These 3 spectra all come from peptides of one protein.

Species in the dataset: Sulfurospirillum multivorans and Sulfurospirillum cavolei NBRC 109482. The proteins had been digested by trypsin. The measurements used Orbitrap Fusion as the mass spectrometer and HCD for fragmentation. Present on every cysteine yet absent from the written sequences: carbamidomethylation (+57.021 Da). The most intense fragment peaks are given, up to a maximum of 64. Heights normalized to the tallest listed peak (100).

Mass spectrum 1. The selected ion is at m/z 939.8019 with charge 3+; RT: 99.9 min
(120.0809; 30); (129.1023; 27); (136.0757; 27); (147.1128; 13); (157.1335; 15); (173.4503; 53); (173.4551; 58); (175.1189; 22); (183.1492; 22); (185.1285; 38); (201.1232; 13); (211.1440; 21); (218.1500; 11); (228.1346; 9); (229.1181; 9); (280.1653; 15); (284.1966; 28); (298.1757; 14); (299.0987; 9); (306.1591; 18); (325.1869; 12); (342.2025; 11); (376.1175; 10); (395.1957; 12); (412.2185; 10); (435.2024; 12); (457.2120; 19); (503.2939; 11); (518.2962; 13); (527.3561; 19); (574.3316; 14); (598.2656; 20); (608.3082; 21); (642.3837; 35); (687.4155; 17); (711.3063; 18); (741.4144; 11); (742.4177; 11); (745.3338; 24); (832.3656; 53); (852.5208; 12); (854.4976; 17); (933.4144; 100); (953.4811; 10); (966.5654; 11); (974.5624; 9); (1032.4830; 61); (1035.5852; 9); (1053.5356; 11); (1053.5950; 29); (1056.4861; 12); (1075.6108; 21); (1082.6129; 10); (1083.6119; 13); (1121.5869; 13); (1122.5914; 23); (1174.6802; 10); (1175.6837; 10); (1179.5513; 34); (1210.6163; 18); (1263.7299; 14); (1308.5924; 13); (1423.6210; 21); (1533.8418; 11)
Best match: KATIIDPLNSPLMDEFVTSFYEMR (confident)
Fragment ions:
mz,ion
933.4144,y7
1032.4830,y8
832.3656,y6
642.3837,b6
1179.5513,y9
120.0809,imm F
1053.5950,b10
136.0757,imm Y
745.3338,y5
175.1189,y1
183.1492,int PL-CO
1423.6210,y11
211.1440,int PL
598.2656,y4
457.2120,int PLMD
527.3561,b5
306.1591,y2
280.1653,int SPL-H2O
1263.7299,b12
298.1757,int SPL
201.1232,int VT
1308.5924,y10
518.2962,b10-H2O++
325.1869,int PLN
435.2024,y3
852.5208,b8
966.5654,b9
342.2025,int IID
412.2185,int PLNS
376.1175,int MDE
1035.5852,b10-H2O
229.1181,int ID
228.1346,int LN

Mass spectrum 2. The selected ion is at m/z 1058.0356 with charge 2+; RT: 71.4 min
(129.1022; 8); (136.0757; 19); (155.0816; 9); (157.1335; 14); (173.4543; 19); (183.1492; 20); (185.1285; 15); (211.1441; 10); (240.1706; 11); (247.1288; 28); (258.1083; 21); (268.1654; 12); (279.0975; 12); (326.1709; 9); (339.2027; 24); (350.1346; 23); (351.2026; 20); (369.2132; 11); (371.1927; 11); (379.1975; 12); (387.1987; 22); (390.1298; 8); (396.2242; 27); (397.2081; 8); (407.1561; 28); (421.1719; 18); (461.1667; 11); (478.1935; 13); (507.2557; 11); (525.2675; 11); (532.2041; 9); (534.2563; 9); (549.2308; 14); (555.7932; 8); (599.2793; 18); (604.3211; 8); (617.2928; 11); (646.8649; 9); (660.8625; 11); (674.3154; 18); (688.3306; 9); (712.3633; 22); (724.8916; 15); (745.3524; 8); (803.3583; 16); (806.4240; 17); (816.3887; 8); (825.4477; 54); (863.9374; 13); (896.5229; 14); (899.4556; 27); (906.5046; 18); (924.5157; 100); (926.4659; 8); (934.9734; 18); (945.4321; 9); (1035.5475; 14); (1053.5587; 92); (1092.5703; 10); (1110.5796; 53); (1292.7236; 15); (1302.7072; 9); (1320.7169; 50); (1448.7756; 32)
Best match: ETRPDLLVEGPIQYDAAID (confident)
Fragment ions:
mz,ion
924.5157,b8
1053.5587,b9
825.4477,b7
1110.5796,b10
1320.7169,b12
1448.7756,b13
247.1288,y2
407.1561,int QYD
899.4556,b16++
396.2242,int GPIQ
339.2027,int PIQ
350.1346,int YDA
387.1987,b3
712.3633,b6
258.1083,int DAA
183.1492,int PI-CO
136.0757,imm Y
421.1719,int YDAA
934.9734,b17++
599.2793,b5
906.5046,b8-H2O
806.4240,b14++
724.8916,b13++
1292.7236,a12
185.1285,int AI
1035.5475,b9-H2O
157.1335,int AI-CO
896.5229,a8
863.9374,b15++
478.1935,int QYDA
279.0975,int YD
268.1654,int GPI
617.2928,int PIQYD
371.1927,y4-H2O
660.8625,b12++
211.1441,int PI
1092.5703,b10-H2O
326.1709,int PDL
1302.7072,b12-H2O
688.3306,int PIQYDA
155.0816,int GP
555.7932,b10++
397.2081,int EGPI
604.3211,b11++
926.4659,b17-NH3++

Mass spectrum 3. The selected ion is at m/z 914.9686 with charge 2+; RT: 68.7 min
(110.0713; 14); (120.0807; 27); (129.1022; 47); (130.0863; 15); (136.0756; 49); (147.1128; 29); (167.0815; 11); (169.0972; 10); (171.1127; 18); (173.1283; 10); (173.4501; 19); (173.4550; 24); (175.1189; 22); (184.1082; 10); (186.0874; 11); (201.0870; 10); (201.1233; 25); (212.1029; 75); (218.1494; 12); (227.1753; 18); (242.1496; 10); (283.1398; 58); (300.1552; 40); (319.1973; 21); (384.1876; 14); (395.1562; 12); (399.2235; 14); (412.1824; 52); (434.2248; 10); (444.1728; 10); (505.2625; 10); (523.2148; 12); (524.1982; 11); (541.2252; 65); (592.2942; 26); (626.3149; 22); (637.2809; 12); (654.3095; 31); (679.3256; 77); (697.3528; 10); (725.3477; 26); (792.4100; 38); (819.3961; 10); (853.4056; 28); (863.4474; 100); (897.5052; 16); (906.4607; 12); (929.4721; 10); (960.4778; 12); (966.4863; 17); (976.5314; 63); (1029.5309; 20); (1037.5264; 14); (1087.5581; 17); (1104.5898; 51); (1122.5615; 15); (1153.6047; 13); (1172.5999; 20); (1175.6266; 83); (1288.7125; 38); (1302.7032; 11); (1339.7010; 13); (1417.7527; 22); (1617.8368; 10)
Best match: PNAEELAQIAISSADTAK (confident)
Fragment ions:
mz,ion
863.4474,y9
1175.6266,y12
679.3256,y7
212.1029,b2
541.2252,b5
976.5314,y10
283.1398,b3
412.1824,b4
1104.5898,y11
129.1022,y1-H2O
1288.7125,y13
792.4100,y8
654.3095,b6
147.1128,y1
853.4056,b8
592.2942,y6
725.3477,b7
201.1233,y2-NH3
1417.7527,y14
626.3149,a6
319.1973,y3
1087.5581,y11-NH3
966.4863,b9
130.0863,y1-NH3
384.1876,a4
1037.5264,b10
523.2148,b5-H2O
218.1494,y2
637.2809,b6-NH3
906.4607,p-NH3++
395.1562,b4-NH3
524.1982,b5-NH3
186.0874,int NA
444.1728,int NAEE
434.2248,y4
184.1082,a2
242.1496,int QI
201.0870,int AE
505.2625,y5
697.3528,a7
1617.8368,y16

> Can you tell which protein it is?
Phosphate acetyltransferase (pta, A0AA86DY27, Sulfurospirillum multivorans).

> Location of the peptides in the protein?
KATIIDPLNSPLMDEFVTSFYEMR (437-460), PNAEELAQIAISSADTAK (545-562), ETRPDLLVEGPIQYDAAID (598-616).

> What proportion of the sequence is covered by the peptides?
Sequence coverage: 61/702 residues, 9%.